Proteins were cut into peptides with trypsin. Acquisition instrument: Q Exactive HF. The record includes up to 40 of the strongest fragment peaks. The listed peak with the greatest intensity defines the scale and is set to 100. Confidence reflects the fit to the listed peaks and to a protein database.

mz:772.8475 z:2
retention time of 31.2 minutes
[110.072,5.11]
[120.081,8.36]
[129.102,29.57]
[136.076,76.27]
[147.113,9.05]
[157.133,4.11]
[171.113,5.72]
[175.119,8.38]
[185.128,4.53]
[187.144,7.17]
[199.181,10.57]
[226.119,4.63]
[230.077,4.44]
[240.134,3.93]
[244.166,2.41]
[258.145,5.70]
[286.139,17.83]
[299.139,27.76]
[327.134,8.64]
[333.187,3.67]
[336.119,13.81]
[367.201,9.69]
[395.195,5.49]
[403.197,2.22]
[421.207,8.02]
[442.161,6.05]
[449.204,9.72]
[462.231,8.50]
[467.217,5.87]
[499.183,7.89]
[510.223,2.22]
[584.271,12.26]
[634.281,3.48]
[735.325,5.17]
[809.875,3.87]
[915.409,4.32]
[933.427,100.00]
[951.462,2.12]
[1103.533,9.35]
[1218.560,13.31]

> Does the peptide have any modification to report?
No reportable modification.

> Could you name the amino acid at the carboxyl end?
The residue is arginine (R).

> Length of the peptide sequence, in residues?
It has 14 residues.

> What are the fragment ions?
y1	175.119
y3	333.187
y4	462.231
y6	634.281
y7	735.325
y9	933.427
y9^2	467.217
y11	1103.533
y12	1218.560
b2	327.134
b3	442.161
b4	499.183
y9-H2O	915.409
a2	299.139
GL internal	171.113
DGL internal	286.139
YDG internal	336.119
YDGL internal	449.204
imm Y	136.076

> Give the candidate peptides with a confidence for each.
YYDGLPTTGDETGR (almost certain)

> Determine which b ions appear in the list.
b2, b3 and b4.

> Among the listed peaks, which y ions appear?
y1, y3, y4, y6, y7, y9, y11 and y12.

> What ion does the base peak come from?
m/z 933.427, ion y9, the last 9 residues (PTTGDETGR), charge 1+.